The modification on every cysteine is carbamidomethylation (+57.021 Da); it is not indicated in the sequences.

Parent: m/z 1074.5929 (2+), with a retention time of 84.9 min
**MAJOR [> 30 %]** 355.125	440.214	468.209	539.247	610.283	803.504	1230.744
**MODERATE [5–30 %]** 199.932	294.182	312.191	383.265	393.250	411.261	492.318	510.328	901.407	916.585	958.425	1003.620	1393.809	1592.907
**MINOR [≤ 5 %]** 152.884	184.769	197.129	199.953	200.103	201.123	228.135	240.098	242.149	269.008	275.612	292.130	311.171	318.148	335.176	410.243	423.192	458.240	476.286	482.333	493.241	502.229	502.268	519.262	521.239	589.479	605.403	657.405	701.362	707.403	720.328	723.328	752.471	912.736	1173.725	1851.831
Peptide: QQDLAAQYGVASIPTIVVFK (99%)
Molecular formula: C99H158N24O29
Explained intensity: 80%
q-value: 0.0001
From protein: Thioredoxin (trxA, A0A0B7GX02)
Residues: 61-80
Measured neutral mass: 2147.171 Da
Order not shown by the fragments: Q1-A5, A6-Q7, V10-A11, P14-T15, F19-K20
Assigned peaks: int. AQ at 200.10, int. SI at 201.12, int. GVA at 228.14, b2-NH3 at 240.10, int. QY at 292.13, y2 at 294.18, int. IPT at 312.19, b3-NH3 at 355.13, y3 at 393.25, int. PTIV at 411.26, b4-NH3 at 468.21, y4 at 492.32, int. PTIVV at 510.33, b5-NH3 at 539.25, y5 at 605.40, b6-NH3 at 610.28, y7 at 803.50, b8-NH3 at 901.41, y8 at 916.59, b9-NH3 at 958.43, y9 at 1003.62, y11 at 1173.73, y12 at 1230.74, y13 at 1393.81, y15 at 1592.91

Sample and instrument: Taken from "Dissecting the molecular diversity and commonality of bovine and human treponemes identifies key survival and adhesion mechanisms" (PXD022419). Recorded for this sample: organism: Treponema phagedenis; material: cell pellet. The enzyme used for digestion was trypsin. Tandem mass spectra were obtained on Q Exactive.